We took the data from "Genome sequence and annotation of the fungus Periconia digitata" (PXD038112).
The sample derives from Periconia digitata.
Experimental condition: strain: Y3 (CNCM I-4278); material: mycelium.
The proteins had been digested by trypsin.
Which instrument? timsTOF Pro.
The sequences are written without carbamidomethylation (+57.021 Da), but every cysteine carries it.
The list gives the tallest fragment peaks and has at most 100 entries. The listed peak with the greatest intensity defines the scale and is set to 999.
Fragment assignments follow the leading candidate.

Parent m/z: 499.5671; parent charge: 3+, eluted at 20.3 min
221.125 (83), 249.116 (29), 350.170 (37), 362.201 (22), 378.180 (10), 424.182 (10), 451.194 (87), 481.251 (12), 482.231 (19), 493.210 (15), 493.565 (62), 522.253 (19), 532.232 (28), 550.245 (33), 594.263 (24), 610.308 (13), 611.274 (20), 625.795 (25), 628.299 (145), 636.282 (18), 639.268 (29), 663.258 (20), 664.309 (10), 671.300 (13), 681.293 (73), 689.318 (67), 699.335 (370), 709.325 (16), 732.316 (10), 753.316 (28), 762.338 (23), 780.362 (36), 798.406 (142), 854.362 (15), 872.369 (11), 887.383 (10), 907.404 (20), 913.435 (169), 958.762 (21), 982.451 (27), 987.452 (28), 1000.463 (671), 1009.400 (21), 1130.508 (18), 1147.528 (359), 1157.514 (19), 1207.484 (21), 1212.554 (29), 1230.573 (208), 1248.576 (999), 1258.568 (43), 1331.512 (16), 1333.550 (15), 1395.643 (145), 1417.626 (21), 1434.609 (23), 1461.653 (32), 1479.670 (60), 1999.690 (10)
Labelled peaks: 362.201 -> y3 +NTK | 628.299 -> y5 +EH | 699.335 -> y6 +A | 798.406 -> y7 +V | 913.435 -> y8 +D | 1000.463 -> y9 +S | 1147.528 -> y10 +F | 1248.576 -> y11 +T | 1395.643 -> y12 +F | 350.170 -> b3 +TFT | 481.251 -> y4-H2O | 482.231 -> y4-NH3 | 611.274 -> y5-NH3 | 982.451 -> y9-H2O | 1130.508 -> y10-NH3 | 1230.573 -> y11-H2O | 689.318 -> y12-H2O²⁺ | 1333.550 -> b12-NH3 | 221.125 -> a2 | 493.565 -> prec-H2O³⁺
Possible peptides:
1. TFTFSDVAEHNTK: very strong, 99%
PTMs: none
Chemical formula: C66H97N17O23
Mass error: -9.9 ppm
Share of listed intensity explained: 79%
Bond coverage: 9 of 12
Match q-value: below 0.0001
Species: Periconia digitata
Order not fixed by the main ion series: E9-H10, N11-K13